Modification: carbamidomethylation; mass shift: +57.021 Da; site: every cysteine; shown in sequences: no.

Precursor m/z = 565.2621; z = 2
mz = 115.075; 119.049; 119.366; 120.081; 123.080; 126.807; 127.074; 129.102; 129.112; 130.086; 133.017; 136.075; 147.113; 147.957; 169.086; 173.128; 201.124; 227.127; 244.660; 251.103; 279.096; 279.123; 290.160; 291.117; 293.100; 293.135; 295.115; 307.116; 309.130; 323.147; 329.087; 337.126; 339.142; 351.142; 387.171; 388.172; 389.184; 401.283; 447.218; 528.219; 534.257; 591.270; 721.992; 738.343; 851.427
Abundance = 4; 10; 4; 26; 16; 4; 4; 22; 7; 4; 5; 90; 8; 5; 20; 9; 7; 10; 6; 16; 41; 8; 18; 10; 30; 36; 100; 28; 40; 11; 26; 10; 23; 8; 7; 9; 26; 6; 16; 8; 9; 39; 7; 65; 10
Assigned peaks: 120.08 (Imm-F), 129.10 (y1-H2O), 130.09 (y1-NH3), 136.08 (Imm-Y), 147.11 (y1), 251.10 (a2), 279.10 (b2), 447.22 (y5), 534.26 (y6), 591.27 (y7), 738.34 (y8), 851.43 (y9)
Rank 1: YDIFGSGGGEK 99%
Elemental formula: C50H72N12O18; Calculated monoisotopic mass: 1128.5088 Da; Mass error: +0.8 ppm; Bond coverage: 6 of 10; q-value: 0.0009; Precursor neutral mass: 1128.510 Da; Order not fixed by the main ion series: Y1-D2, G7-E10

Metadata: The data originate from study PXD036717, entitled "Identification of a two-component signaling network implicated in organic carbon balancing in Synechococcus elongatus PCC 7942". Sample origin: Synechococcus elongatus PCC 7942 = FACHB-805. The sample: strain: PCC 7942; material: cells; genotype: sucrose export strain (CscB-SPS); extract: streptavidin-enriched biotinylated proteins; comparison: ManS-APEX2 bait versus parent strain without fusion. Proteins were cut into peptides with trypsin. Measured on Q Exactive. Fragments with a clear isotope pattern were recalculated as singly charged ions.